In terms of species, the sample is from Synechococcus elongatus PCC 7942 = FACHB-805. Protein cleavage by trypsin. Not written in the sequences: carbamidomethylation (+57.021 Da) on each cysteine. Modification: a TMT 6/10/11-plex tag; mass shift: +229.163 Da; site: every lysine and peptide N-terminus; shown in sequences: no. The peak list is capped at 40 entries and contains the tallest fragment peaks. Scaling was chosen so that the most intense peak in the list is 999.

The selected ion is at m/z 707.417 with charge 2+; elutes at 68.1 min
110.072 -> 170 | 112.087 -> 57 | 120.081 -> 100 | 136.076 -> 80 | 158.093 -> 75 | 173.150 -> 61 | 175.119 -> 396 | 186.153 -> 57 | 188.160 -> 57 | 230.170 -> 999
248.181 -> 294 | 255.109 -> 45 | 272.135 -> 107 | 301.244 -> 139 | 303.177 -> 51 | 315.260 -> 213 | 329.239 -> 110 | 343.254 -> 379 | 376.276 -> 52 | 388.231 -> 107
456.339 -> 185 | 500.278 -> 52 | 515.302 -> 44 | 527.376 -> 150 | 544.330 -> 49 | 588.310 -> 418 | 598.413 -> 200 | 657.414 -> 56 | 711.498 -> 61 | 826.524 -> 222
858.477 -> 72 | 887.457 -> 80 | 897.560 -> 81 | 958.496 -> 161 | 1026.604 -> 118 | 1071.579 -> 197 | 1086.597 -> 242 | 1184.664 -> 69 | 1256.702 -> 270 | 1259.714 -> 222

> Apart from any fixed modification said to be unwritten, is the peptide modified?
Negative.

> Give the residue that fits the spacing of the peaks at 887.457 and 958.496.
Gap of 71.039 observed, consistent with residue mass 71.037 for alanine (A).

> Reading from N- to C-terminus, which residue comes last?
Arginine (R)

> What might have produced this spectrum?
* LIAAIDAEVNR	99%

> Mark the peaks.
y1+ at 175.12, y3+ at 388.23, y5+ at 588.31, y8+ at 887.46, y9+ at 958.50, y10+ at 1071.58, b1+ at 343.25, b2+ at 456.34, b3+ at 527.38, b4+ at 598.41, b5+ at 711.50, b6+ at 826.52, b7+ at 897.56, b8+ at 1026.60, y1-NH3+ at 158.09, y2-NH3+ at 272.14, a1+ at 315.26, immonium R-NH3 at 112.09, tag ion at 230.17

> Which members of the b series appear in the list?
b1, b2, b3, b4, b5, b6, b7 and b8.